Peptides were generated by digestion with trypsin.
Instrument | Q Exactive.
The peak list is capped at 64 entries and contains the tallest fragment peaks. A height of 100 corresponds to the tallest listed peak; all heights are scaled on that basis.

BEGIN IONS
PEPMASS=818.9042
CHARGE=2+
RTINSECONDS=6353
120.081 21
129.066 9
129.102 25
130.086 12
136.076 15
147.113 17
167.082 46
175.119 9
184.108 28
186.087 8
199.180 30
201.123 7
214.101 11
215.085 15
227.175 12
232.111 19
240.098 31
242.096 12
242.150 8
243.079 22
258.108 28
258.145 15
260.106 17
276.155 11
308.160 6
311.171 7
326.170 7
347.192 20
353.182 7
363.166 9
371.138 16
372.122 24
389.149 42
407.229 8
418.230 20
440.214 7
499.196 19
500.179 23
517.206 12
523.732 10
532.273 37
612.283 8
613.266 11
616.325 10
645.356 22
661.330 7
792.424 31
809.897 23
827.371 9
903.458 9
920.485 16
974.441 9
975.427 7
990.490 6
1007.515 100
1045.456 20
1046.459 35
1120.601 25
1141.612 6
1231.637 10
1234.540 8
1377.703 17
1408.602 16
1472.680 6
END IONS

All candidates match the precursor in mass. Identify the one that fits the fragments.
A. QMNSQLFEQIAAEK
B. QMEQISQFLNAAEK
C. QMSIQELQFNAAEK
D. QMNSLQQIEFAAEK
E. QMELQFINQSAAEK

QMEQISQFLNAAEK, labeled B.

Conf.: very high
Fragment ions:
mz,ion
120.081,immonium F
129.102,y1-H2O
130.086,y1-NH3
147.113,y1
186.087,int. NA
201.123,int. IS
232.111,a2
240.098,int. EQ-H2O
242.096,b2-H2O
242.150,int. QI
243.079,b2-NH3
258.108,int. EQ
258.145,y2-H2O
260.106,b2
276.155,y2
347.192,y3
363.166,int. SQF
371.138,b3-H2O
372.122,b3-NH3
389.149,b3
418.230,y4
499.196,b4-H2O
500.179,b4-NH3
517.206,b4
532.273,y5
612.283,b5-H2O
613.266,b5-NH3
616.325,y11-NH3²⁺
645.356,y6
792.424,y7
809.897,precursor-H2O²⁺
827.371,b7-H2O
903.458,y8-NH3
920.485,y8
974.441,b8-H2O
975.427,b8-NH3
990.490,y9-NH3
1007.515,y9
1120.601,y10
1231.637,y11-NH3
1377.703,y12
1472.680,b13-H2O